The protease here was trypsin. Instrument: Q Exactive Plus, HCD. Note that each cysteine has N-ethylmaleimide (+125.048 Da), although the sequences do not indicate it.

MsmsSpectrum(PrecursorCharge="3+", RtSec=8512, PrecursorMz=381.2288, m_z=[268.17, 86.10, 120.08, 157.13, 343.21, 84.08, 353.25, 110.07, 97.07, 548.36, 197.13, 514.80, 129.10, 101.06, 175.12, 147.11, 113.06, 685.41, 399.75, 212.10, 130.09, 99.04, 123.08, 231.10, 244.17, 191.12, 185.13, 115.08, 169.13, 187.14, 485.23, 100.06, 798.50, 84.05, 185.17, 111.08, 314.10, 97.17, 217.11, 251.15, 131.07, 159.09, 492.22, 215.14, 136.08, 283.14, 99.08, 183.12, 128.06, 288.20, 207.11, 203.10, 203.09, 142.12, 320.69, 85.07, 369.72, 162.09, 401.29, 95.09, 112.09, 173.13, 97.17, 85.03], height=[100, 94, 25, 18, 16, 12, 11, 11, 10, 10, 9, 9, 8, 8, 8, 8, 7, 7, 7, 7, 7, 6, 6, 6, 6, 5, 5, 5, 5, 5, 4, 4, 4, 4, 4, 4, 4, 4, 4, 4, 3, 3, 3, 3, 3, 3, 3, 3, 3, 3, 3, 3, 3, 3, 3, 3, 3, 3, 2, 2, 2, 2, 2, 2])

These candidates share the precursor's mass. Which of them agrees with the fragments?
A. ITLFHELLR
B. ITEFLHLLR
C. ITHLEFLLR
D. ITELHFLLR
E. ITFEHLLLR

It's D: ITELHFLLR. The b and y ions that match come to 5 for A, 7 for B, 6 for C, 10 for D and 5 for E.

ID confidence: firm, 99%
Peak labels:
ion	m/z
y1	175.12
y2	288.20
y3	401.29
y4	548.36
y5	685.41
y5++	343.21
y6	798.50
y6++	399.75
y8++	514.80
b2	215.14
b2-H2O	197.13
a2	187.14
immonium E-H2O	84.05
immonium L/I	86.10
immonium H	110.07
immonium R-NH3	112.09
immonium F	120.08